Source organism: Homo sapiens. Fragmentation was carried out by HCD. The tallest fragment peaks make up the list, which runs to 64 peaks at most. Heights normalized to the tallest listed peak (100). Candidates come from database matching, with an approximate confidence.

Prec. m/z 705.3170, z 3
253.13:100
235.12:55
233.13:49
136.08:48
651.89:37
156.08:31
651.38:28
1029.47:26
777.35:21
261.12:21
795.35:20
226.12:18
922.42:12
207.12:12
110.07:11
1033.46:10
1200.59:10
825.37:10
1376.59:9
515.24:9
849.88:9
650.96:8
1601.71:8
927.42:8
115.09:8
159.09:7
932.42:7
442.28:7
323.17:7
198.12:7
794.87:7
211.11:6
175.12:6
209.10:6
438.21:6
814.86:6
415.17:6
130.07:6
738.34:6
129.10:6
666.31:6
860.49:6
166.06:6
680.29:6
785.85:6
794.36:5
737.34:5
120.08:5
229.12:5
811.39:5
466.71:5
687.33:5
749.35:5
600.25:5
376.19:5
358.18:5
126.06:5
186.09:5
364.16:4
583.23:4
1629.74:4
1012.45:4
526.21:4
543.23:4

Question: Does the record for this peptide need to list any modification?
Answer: The answer is no.

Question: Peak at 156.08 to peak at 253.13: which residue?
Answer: The two peaks differ by 97.05; this matches proline (P), residue mass 97.05.

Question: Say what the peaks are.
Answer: 156.08 is y_1+ +H | 253.13 is y_2+ +P | 438.21 is y_4+ +GQ | 738.34 is y_7+ +GGW | 795.35 is y_8+ +G | 932.42 is y_9+ +H | 466.71 is y_9++ | 1029.47 is y_10+ +P | 515.24 is y_10++ | 814.86 is y_17++ | 927.42 is y_19++ +PQ | 650.96 is y_20+++ +P | 261.12 is b_2+ +YP | 358.18 is b_3+ +P | 235.12 is y_2-H2O+ | 364.16 is y_3-NH3+ | 1012.45 is y_10-NH3+ | 233.13 is a_2+ | 186.09 is internal QG | 198.12 is internal PQ-CO | 226.12 is internal PQ | 323.17 is internal PPQ | 110.07 is Imm-H | 136.08 is Imm-Y | 159.09 is Imm-W

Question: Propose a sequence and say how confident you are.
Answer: YPPQGGGGWGQPHGGGWGQPH 0.99